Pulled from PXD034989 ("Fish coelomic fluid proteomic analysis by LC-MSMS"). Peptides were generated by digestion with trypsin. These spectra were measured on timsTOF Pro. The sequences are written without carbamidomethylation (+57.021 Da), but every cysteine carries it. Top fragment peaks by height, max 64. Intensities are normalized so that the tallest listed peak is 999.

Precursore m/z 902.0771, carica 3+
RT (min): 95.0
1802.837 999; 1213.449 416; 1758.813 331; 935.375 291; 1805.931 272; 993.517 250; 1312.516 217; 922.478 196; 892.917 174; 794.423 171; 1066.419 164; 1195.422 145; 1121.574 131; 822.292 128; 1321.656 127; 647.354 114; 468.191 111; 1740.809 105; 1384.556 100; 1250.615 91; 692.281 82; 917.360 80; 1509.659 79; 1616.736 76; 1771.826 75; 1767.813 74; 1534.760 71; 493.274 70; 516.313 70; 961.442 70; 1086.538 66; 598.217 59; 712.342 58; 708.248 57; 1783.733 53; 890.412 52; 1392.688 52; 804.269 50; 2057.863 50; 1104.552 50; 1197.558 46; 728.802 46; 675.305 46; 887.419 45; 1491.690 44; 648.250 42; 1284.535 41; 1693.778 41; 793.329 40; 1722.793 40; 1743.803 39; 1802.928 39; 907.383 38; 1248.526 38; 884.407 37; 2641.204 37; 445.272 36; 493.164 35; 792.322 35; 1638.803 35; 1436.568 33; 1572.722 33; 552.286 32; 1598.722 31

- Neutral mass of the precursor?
  Applying (m/z − 1.00728) × 3 yields 2703.209 Da.

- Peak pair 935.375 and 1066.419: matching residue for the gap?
  The residue matching the gap of 131.044 is methionine (M), residue mass 131.040.

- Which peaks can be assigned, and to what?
  - y4, 445.27
- b4, 493.16
- y5, 516.31
- y6, 647.35
- b6, 708.25
- y7, 794.42
- b7, 822.29
- a8, 907.38
- b8-H2O, 917.36
- y8, 922.48
- b8, 935.38
- y9, 993.52
- b9, 1066.42
- y10-NH3, 1104.55
- y10, 1121.57
- b10, 1213.45
- b11-CH4SO, 1248.53
- y11, 1250.62
- b11, 1312.52
- y12, 1321.66
- y13, 1392.69
- b13-H2O, 1436.57
- y15, 1638.80
- b18, 2057.86

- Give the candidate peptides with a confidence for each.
  1. TM[Oxidation]EDSQNLMM[Oxidation]VAAEQAQFMANLAK (98%)

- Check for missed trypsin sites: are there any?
  None were missed.

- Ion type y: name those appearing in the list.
  y4, y5, y6, y7, y8, y9, y10, y11, y12, y13 and y15.

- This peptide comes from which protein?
  Catechol-O-methyltransferase domain containing 1 (A0A8C2H395, Cyprinus carpio), residues 63 to 86 (other genes whose proteins hold it: 4).

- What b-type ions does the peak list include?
  b4, b6, b7, b8, b9, b10, b11 and b18.